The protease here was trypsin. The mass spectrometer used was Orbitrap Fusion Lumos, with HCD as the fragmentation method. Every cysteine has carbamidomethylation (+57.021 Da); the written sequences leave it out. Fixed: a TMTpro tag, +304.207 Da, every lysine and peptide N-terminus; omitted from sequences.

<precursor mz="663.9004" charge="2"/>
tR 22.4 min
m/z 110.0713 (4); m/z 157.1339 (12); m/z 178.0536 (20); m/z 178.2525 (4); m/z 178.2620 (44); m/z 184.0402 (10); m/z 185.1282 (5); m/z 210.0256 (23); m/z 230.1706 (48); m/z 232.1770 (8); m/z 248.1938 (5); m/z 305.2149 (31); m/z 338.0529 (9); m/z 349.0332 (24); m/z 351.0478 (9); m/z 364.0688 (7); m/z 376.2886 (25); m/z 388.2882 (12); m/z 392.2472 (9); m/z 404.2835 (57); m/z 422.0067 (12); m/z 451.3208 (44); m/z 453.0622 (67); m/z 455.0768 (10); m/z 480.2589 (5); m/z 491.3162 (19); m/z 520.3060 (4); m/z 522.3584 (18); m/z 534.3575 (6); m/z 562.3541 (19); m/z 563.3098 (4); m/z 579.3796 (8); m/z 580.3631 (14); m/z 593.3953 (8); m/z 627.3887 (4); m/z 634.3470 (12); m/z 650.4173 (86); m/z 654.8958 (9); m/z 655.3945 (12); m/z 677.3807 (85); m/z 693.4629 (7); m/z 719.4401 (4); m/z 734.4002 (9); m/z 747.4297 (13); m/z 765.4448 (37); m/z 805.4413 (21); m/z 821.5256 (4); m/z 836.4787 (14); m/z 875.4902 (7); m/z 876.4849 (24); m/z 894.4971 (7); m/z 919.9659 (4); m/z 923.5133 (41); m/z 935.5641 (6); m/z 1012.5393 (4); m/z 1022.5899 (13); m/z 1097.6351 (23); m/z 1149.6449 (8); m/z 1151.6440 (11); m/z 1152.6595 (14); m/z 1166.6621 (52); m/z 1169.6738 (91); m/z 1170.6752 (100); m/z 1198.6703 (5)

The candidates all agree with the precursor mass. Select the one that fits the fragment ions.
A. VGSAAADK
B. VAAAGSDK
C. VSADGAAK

C, sequence VSADGAAK. Totals of matched b and y ions: 4 for A, 4 for B and 14 for C.

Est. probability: 99%
Fragment matches: 305.21 = cleaved tag, 376.29 = a_1, 404.28 = b_1, 451.32 = y_1, 491.32 = b_2, 522.36 = y_2, 534.36 = a_3, 562.35 = b_3, 593.40 = y_3, 650.42 = y_4, 654.90 = prec-H2O^2, 655.39 = prec-H2O^2 M+1, 677.38 = b_4, 734.40 = b_5, 747.43 = y_5-H2O, 765.44 = y_5, 805.44 = b_6, 836.48 = y_6, 876.48 = b_7, 923.51 = y_7